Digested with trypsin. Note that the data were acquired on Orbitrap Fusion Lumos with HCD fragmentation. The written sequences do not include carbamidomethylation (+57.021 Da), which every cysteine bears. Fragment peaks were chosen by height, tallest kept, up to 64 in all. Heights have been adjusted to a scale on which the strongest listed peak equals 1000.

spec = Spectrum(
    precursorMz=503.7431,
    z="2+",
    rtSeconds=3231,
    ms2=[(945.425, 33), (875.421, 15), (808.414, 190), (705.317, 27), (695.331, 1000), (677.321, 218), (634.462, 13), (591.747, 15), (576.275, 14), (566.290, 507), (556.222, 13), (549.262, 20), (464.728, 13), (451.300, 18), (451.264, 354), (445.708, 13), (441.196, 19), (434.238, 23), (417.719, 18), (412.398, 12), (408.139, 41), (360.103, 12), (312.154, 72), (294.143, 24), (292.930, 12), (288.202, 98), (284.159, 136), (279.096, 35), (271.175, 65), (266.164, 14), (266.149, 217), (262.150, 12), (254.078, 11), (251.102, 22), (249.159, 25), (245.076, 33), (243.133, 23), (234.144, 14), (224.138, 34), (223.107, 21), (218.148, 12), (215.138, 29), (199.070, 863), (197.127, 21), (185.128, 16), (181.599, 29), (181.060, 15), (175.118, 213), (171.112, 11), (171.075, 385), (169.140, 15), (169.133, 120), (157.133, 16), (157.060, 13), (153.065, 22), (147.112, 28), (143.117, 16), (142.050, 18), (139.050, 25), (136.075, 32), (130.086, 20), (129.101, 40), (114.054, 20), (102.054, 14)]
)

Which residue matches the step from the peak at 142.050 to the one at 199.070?
Delta = 57.020; match: glycine (G) (residue mass 57.021).

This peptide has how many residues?
Length: 8 residues.

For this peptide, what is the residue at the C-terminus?
Arginine (R)

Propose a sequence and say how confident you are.
[Delta:H(2)C(2)]-DGLEDYIR 85%

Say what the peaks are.
- 175.118: y1 +R
- 288.202: y2 +I
- 451.264: y3 +Y
- 566.290: y4 +D
- 695.331: y5 +E
- 808.414: y6 +L
- 142.050: b1 +[Delta:H(2)C(2)]-D
- 199.070: b2 +G
- 312.154: b3 +L
- 441.196: b4 +E
- 556.222: b5 +D
- 271.175: y2-NH3
- 434.238: y3-NH3
- 549.262: y4-NH3
- 677.321: y5-H2O
- 181.060: b2-H2O
- 294.143: b3-H2O
- 114.054: a1
- 171.075: a2
- 284.159: a3
- 143.117: internal GL-CO
- 171.112: internal GL
- 215.138: internal LE-CO
- 243.133: internal LE
- 245.076: internal ED
- 251.102: internal DY-CO
- 279.096: internal DY
- 408.139: internal EDY
- 102.054: imm E
- 136.075: imm Y